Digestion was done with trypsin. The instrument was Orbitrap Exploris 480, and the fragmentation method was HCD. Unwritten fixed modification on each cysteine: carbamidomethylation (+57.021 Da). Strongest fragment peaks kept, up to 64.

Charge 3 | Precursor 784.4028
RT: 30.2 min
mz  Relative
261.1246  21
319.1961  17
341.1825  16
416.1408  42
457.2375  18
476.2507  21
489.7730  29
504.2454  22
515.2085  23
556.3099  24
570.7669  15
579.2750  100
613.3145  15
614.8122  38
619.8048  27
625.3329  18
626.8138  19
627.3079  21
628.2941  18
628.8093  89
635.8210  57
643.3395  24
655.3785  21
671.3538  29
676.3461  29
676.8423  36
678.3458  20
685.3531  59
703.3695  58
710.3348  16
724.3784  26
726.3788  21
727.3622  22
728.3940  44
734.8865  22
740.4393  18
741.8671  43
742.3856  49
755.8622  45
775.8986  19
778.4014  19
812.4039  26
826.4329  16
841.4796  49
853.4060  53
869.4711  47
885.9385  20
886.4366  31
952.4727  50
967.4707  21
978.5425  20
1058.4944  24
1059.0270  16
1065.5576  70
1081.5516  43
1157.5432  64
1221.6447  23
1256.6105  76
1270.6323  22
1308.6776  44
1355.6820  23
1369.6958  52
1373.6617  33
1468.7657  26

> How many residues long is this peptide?
A total of 19 residues.

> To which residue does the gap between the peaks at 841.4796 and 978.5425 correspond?
Observed 137.0629, residue mass 137.0589, matched to histidine (H).

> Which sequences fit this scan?
VRLELEEPDYEHIFYVTAK [very high]

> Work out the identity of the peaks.
635.8210: y10++
841.4796: y7
869.4711: b7
755.8622: b12++
728.3940: y6
741.8671: y12++
1081.5516: b9
1373.6617: b11
886.4366: b14++ 13C
489.7730: y8++
812.4039: b13++
1270.6323: y10
627.3079: y10-NH3++
967.4707: b15++
885.9385: b14++
978.5425: y8
778.4014: precursor-H2O+++
626.8138: y10-H2O++
319.1961: y3

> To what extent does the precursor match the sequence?
The calculated m/z comes out at 784.4021, for an error of +0.9 ppm.